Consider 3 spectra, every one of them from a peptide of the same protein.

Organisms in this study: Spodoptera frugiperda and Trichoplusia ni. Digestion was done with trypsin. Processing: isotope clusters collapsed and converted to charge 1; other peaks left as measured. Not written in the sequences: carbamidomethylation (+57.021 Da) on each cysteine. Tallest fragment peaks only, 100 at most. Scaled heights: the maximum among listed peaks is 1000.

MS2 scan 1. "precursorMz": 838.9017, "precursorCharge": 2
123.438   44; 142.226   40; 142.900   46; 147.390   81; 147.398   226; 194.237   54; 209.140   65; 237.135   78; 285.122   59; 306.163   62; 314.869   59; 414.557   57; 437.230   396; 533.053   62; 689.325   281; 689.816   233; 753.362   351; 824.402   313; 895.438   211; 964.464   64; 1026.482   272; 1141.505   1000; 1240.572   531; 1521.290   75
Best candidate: WLHVDMAAPAHSGER
How sure: 0.99
Other contenders: none found
Explained peaks: 209.140 internal HV-CO; 237.135 internal HV; 437.230 b3; 689.325 y13++; 753.362 y7; 824.402 y8; 895.438 y9; 1026.482 y10; 1141.505 y11; 1240.572 y12

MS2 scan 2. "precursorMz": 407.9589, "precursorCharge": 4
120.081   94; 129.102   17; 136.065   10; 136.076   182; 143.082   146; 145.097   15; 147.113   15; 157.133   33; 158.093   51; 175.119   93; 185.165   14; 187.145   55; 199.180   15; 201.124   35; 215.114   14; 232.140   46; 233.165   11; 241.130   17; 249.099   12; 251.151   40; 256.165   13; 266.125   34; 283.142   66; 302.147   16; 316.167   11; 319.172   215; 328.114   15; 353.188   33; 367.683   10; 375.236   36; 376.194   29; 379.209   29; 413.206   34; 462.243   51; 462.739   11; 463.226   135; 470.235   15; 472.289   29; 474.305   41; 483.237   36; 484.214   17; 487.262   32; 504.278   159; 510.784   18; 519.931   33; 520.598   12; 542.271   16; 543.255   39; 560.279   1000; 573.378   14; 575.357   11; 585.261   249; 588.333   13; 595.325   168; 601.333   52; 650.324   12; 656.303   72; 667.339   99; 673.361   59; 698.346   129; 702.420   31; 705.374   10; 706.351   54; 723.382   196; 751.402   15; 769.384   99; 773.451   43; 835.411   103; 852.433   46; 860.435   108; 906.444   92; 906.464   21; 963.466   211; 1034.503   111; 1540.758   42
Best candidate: ATRPDDIHQLYSGR
How sure: 0.99
Other contenders: none found
Explained peaks: 136.076 imm(Y); 145.097 a2; 158.093 y1-NH3; 175.119 y1; 215.114 y2-NH3; 232.140 y2; 302.147 y3-NH3; 319.172 y3; 328.114 internal PDD; 353.188 y6-H2O++; 376.194 b7-H2O++; 379.209 internal IHQ; 470.235 internal TRPD; 484.214 internal RPDD; 487.262 y8++; 519.931 y13+++; 542.271 internal HQLY; 595.325 y5; 656.303 b6; 705.374 y6-H2O; 706.351 y6-NH3; 723.382 y6; 769.384 b7; 860.435 y7; 906.444 b8; 1034.503 b9; 1540.758 y13-NH3

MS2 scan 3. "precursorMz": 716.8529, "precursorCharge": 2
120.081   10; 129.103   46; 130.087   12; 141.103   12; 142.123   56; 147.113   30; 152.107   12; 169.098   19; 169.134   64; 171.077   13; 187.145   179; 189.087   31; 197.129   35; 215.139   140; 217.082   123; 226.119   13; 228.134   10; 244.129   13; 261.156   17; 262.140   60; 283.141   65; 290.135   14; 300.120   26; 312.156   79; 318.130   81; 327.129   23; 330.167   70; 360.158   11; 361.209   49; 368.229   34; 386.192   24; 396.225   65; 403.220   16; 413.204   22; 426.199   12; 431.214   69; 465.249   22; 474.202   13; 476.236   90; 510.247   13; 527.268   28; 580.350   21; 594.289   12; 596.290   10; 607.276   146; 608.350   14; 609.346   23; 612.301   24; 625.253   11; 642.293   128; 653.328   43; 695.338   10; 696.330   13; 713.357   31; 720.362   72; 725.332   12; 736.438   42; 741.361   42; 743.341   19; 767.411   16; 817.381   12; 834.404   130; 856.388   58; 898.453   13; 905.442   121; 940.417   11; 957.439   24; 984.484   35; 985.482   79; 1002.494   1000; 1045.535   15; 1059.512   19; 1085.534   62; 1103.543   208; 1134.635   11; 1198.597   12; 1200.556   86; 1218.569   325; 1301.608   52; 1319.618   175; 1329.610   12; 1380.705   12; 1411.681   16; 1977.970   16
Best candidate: ITDTPANIMDVDK
How sure: 0.99
Other contenders: none found
Explained peaks: 129.103 y1-H2O; 130.087 y1-NH3; 141.103 internal PA-CO; 147.113 y1; 169.098 internal PA; 187.145 a2; 189.087 internal TD-CO; 197.129 b2-H2O; 215.139 b2; 217.082 internal TD; 228.134 internal NI; 244.129 y2-H2O; 262.140 y2; 283.141 internal PAN; 300.120 internal TDT-H2O; 312.156 b3-H2O; 318.130 internal TDT; 330.167 b3; 360.158 internal IMD; 361.209 y3; 396.225 internal PANI; 403.220 a4; 413.204 b4-H2O; 431.214 b4; 474.202 internal NIMD; 476.236 y4; 527.268 internal PANIM; 607.276 y5; 642.293 internal PANIMD; 695.338 b7-H2O; 720.362 y6; 817.381 y7-NH3; 834.404 y7; 905.442 y8; 984.484 y9-H2O; 1002.494 y9; 1085.534 y10-H2O; 1103.543 y10; 1200.556 y11-H2O; 1218.569 y11; 1301.608 y12-H2O; 1319.618 y12

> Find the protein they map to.
Probable aminopeptidase NPEPL1 isoform X1 (LOC113494458, A0A7E5VJU0, Trichoplusia ni).

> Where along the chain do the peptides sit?
ITDTPANIMDVDK (229-241), ATRPDDIHQLYSGR (367-380), WLHVDMAAPAHSGER (506-520).

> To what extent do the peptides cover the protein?
Coverage = 42/552 residues = 8%.